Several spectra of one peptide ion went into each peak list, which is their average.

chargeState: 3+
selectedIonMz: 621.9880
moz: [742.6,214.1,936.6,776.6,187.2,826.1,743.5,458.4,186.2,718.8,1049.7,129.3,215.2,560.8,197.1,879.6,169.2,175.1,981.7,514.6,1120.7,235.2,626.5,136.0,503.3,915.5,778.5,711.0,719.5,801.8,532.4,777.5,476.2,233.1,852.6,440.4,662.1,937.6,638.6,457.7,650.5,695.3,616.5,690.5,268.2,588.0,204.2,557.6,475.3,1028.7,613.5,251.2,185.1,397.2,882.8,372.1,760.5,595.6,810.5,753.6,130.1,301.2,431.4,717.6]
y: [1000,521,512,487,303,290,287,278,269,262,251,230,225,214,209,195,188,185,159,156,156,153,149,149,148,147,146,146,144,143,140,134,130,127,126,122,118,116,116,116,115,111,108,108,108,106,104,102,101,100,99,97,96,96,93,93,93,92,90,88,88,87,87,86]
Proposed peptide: VNVN[Deamidated]GGAMALGHPLGATGAR, very high
Elemental formula: C78H130N26O25S
Calculated mass: 1862.9421 Da
Bond coverage: 14 of 19
Peak assignments: 175.1 y1, 186.2 a2, 197.1 b2-NH3, 214.1 b2, 440.4 y9++, 475.3 y5, 532.4 y6, 560.8 y12++, 613.5 b7, 626.5 y13++, 662.1 y14++, 690.5 y15++, 695.3 b15++, 718.8 y16++, 742.6 y8, 743.5 y8 isotope, 776.6 y17++, 826.1 y18++, 879.6 y9, 936.6 y10, 937.6 y10 isotope, 1049.7 y11, 1120.7 y12

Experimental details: The biological source of the sample is Zea mays. Fragment ions were generated by HCD. Fragment tolerance: 0.5 m/z.